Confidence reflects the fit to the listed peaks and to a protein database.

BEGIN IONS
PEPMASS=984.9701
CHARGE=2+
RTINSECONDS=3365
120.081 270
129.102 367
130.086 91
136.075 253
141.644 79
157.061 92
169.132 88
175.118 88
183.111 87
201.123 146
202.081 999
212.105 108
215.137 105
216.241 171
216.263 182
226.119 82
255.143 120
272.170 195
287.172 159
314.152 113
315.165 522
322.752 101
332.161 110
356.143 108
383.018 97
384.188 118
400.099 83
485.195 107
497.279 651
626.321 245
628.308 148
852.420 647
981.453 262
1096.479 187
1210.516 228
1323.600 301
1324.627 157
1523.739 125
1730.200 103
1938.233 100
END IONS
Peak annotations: 175.118 is y1, 272.170 is y2, 497.279 is y4, 626.321 is y5, 852.420 is y7, 981.453 is y8, 1096.479 is y9, 1210.516 is y10, 1323.600 is y11, 1523.739 is y13, 202.081 is b2, 315.165 is b3, 255.143 is y2-NH3, 628.308 is b6-H2O, 287.172 is a3, 183.111 is int SI-H2O, 201.123 is int SI, 226.119 is int PQ, 314.152 is int IMS-H2O, 332.161 is int IMS, 356.143 is int EPE
Sequence: SNIMSILNDEPEEPQPR (0.99)
PTMs: none | Explained intensity: 67% | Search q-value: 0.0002 | Neutral mass: 1967.926 Da

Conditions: The sample: material: conidial surface peptides (trypsin shaving); medium: potato dextrose agar. The sample was digested using trypsin. The instrument was Q Exactive HF.